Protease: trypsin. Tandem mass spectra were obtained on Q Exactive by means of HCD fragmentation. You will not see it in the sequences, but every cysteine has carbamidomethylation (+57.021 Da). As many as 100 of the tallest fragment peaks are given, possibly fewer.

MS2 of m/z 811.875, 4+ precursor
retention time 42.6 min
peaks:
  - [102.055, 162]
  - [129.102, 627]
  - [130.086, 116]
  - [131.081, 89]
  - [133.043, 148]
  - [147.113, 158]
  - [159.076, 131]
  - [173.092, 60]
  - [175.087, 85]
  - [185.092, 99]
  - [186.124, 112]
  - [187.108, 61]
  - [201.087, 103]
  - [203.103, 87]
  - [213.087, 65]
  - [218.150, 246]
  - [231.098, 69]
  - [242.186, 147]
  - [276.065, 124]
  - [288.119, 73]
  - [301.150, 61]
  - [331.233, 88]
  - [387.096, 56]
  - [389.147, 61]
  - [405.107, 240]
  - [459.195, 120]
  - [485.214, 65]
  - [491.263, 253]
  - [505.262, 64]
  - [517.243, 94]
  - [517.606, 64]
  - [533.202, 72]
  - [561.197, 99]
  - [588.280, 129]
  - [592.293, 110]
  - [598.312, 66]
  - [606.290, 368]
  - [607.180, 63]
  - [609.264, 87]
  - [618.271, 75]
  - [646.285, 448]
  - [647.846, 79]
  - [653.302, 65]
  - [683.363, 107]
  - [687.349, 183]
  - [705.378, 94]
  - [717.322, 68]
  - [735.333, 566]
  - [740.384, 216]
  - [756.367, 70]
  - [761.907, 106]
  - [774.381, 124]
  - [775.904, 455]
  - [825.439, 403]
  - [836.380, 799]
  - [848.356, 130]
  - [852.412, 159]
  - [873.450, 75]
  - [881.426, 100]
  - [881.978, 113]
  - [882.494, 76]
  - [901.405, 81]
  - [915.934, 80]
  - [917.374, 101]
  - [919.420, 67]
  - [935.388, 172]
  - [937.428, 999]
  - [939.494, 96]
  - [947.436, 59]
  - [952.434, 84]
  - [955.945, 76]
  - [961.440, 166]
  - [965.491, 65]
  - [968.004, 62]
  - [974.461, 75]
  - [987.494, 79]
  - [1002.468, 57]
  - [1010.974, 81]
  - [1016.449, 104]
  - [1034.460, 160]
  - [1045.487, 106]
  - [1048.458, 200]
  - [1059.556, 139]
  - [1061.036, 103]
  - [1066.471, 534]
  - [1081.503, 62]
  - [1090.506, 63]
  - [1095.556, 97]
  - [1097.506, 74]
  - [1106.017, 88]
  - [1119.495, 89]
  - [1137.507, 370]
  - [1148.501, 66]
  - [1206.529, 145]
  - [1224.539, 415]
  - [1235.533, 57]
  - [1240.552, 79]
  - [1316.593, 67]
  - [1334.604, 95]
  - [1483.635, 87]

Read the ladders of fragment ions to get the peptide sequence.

For precursor m/z 811.875 and charge 4+: neutral mass 3243.471 Da.

y series, C-terminal residue first, counted from water plus a proton (19.018):
y1 147.113: +128.095 = K
y2 218.150: +71.037 = A
y3 331.233: +113.083 = L/I
y4 491.263: +160.030 = C(+57.02)
y5 606.290: +115.027 = D
y6 735.333: +129.043 = E
y7 836.380: +101.047 = T
y8 937.428: +101.048 = T
y9 1066.471: +129.043 = E
y10 1137.507: +71.036 = A
y11 1224.539: +87.032 = S
y13 1483.635: +259.096 = maybe C(+57.02) + V, or M + Q; order not shown
Last y -> MH+ (whole peptide): 1760.84 = residues not identified by this step

b ladder from the N-terminus, baseline proton = 1.007:
b2 242.186: +241.179 = maybe K + L/I; order not shown
b4 517.243: +275.057 = maybe C(+57.02) + D; order not shown
b5 646.285: +129.042 = E
b? 848.356: +202.071 = maybe A + M, or D + S; order not shown
b? 935.388: +87.032 = S
b? 1034.460: +99.072 = V
b? 1148.501: +114.041 = N
b? 1235.533: +87.032 = S
b? 1334.604: +99.071 = V

From b 1334.604, y 1483.635 and the neutral mass: 427.25 = residues not identified by this step

Result: [241.179][275.057]E[202.071]SVNSV[427.25][259.096]SAETTEDCLAK, incomplete where a mass is shown. Read L as L or I.

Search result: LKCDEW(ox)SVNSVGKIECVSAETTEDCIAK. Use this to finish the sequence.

241.179: LK, 241.179 by calculation
275.057: C(cam)D, 275.058 by calculation
202.071: W(ox), 202.074 by calculation
427.25: GKIE, 427.243 by calculation
259.096: C(cam)V, 259.099 by calculation
Peptide mass: 3243.473 Da (calculated).

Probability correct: 90%
Ion assignments:
ion	m/z
y8	937.428
y7	836.380
y1-H2O	129.102
y6	735.333
y9	1066.471
b5	646.285
y11	1224.539
y10	1137.507
y5	606.290
y4	491.263
y2	218.150
internal CDE	405.107
y9-H2O	1048.458
b7	935.388
b16++	961.440
imm(E)	102.055
b8	1034.460
y1	147.113
imm(C(cam))	133.043
b2	242.186
y11-H2O	1206.529
internal SA	159.076
b6	848.356
y5-H2O	588.280
internal CD	276.065
b7-H2O++	459.195
y1-NH3	130.086
internal GK	186.124
b18-H2O++	1045.487
b8-H2O	1016.449
internal AE	201.087
b7-H2O	917.374
b15++	881.426
internal TT-H2O	185.092
b11	1334.604
b4	517.243
y10-H2O	1119.495
internal SA-CO	131.081
y20++	1106.017
y3	331.233
y13	1483.635
b10-H2O++	609.264
internal TT	203.103
b16-H2O++	952.434
b17++	1010.974
y17++	955.945
b10++	618.271
y20-NH3++	1097.506
internal SAE	288.119
internal KCDE	533.202
internal ET	231.098
y6-H2O	717.322
y8-H2O	919.420
b11-H2O	1316.593
b9	1148.501
y12-H2O++	653.302
internal ET-H2O	213.087
internal CDEW(ox)	607.180
b19-NH3++	1081.503
internal SV	187.108
internal ECV	389.147
internal SVN	301.150
internal AE-CO	173.092
y17-NH3++	947.436
b10	1235.533
b17-NH3++	1002.468
internal CDE-H2O	387.096